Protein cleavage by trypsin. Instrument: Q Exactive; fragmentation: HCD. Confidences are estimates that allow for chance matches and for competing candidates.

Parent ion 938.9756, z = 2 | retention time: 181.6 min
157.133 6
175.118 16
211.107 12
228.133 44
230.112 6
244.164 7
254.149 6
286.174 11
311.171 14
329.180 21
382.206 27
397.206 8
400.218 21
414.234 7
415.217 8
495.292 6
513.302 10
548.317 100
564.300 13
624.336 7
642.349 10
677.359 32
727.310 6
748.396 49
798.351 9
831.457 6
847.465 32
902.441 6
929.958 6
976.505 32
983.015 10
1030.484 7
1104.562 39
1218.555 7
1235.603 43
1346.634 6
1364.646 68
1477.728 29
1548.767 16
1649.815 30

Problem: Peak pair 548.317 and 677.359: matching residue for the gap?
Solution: With a residue mass of 129.043, glutamate (E) matches the gap of 129.042.

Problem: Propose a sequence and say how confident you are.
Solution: VQTAIEMQEVAEPYIR
Reliability: 0.99

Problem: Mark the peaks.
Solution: 175.12: y1, 211.11: b2-NH3, 228.13: b2, 230.11: internal QT, 286.17: internal TAI, 311.17: b3-H2O, 329.18: b3, 382.21: b4-H2O, 397.21: internal VAEP, 400.22: b4, 414.23: internal QTAI, 415.22: internal TAIE, 495.29: b5-H2O, 513.30: b5, 548.32: y4, 624.34: b6-H2O, 642.35: b6, 677.36: y5, 748.40: y6, 847.47: y7, 976.51: y8, 1030.48: b9, 1104.56: y9, 1235.60: y10, 1346.63: y11-H2O, 1364.65: y11, 1477.73: y12, 1548.77: y13, 1649.82: y14

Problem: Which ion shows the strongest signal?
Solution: That peak, m/z 548.317, is y4: the last 4 residues (PYIR), charge 1+.

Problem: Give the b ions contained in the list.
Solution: b2, b3, b4, b5, b6 and b9.